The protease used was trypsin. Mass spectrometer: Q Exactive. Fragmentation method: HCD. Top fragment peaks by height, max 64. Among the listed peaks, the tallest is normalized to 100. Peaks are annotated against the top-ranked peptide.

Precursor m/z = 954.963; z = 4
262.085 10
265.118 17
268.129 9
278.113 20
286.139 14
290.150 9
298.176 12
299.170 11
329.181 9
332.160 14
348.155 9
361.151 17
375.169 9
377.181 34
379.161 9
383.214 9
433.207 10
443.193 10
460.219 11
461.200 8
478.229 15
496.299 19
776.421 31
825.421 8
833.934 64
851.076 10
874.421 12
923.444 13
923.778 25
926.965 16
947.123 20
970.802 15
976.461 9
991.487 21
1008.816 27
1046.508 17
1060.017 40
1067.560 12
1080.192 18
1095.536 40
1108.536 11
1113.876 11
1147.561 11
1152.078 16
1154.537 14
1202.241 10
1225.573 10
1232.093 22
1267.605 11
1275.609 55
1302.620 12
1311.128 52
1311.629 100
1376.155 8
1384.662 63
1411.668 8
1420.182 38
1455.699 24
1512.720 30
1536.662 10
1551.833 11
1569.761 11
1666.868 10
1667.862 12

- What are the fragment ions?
  y(3) +HAR = 383.214; y(4) +L = 496.299; y(9) = 1067.560; y(13) = 1551.833; y(13) 2+ = 776.421; y(14) +D = 1666.868; y(14) 2+ = 833.934; y(16) 2+ +AD = 926.965; y(17) 2+ +E = 991.487; y(18) 2+ +H = 1060.017; y(19) 2+ +A = 1095.536; y(20) 2+ +L = 1152.078; y(21) 2+ +C[+57.0215] = 1232.093; y(22) 2+ +S = 1275.609; y(23) 2+ +A = 1311.128; y(23) 3+ = 874.421; y(24) 2+ +F = 1384.662; y(24) 3+ = 923.444; y(25) 2+ +A = 1420.182; y(25) 3+ = 947.123; y(26) 2+ +A = 1455.699; y(26) 3+ = 970.802; y(27) 2+ +N = 1512.720; y(27) 3+ = 1008.816; y(28) 3+ +L = 1046.508; y(29) 3+ +T = 1080.192; y(30) 3+ +T = 1113.876; y(31) 3+ +T = 1147.561; b(3) +VNY = 377.181; b(4) +T = 478.229; y(14)-NH3 2+ = 825.421; y(23)-NH3 2+ = 1302.620; y(24)-NH3 2+ = 1376.155; y(25)-NH3 2+ = 1411.668; b(4)-H2O = 460.219; b(4)-NH3 = 461.200; internal YT = 265.118; internal NY = 278.113; internal AAF = 290.150; internal LNA = 299.170; internal TLN = 329.181; internal NYT-H2O = 361.151; internal NYT = 379.161; y(24) 3+ isotope = 923.778; y(23) 2+ isotope = 1311.629; y(14) isotope = 1667.862

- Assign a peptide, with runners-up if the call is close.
  1. VNYTTTLNAAFASC[+57.0215]LAHEADDRNTINSLQELHAR (firm, 99%)

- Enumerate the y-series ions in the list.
  y3, y4, y9, y13, y14, y16, y17, y18, y19, y20, y21, y22, y23, y24, y25, y26, y27, y28, y29, y30 and y31.

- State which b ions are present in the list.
  b3 and b4.

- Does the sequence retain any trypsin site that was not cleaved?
  Uncut after R22; total 1.

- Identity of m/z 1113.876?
  The peak at m/z 1113.876 is assigned to y(30) 3+, which represents the last 30 residues (TTLNAAFASCLAHEADDRNTINSLQELHAR), charge 3+.